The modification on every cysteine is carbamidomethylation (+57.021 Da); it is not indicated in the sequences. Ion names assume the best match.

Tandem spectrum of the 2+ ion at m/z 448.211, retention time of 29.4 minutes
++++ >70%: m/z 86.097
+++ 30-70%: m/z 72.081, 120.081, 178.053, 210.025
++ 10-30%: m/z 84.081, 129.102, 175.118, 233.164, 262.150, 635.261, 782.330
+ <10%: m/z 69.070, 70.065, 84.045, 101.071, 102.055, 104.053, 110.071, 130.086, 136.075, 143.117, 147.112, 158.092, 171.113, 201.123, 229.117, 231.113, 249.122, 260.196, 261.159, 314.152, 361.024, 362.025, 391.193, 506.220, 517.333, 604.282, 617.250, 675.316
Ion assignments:
imm. L/I	86.097
imm. F	120.081
a2	233.164
y5	635.261
y6	782.330
y2	262.150
y1	175.118
y4	506.220
y3	391.193
imm. E	102.055
imm. E-H2O	84.045
b2	261.159
y5-H2O	617.250
y1-NH3	158.092
Peptide: IFEDESR [99%]
Chemical formula: C38H58N10O15
Calculated mass: 894.4083 Da
Backbone bonds with an ion: 6 of 6
From protein: D-aminoacyl-tRNA deacylase (DTD1, Q07648)
Protein's organism: Saccharomyces cerevisiae

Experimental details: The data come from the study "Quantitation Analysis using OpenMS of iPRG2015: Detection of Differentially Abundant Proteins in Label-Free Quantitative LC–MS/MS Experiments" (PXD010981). Sample: Saccharomyces cerevisiae. Recorded for this sample: strain: S288c (ATCC 204508); material: tryptic digest of whole cells with spiked-in protein digests; spike-in mixture: sample 1. For digestion, trypsin was used. Spectra were acquired by HCD fragmentation; the instrument was Q Exactive.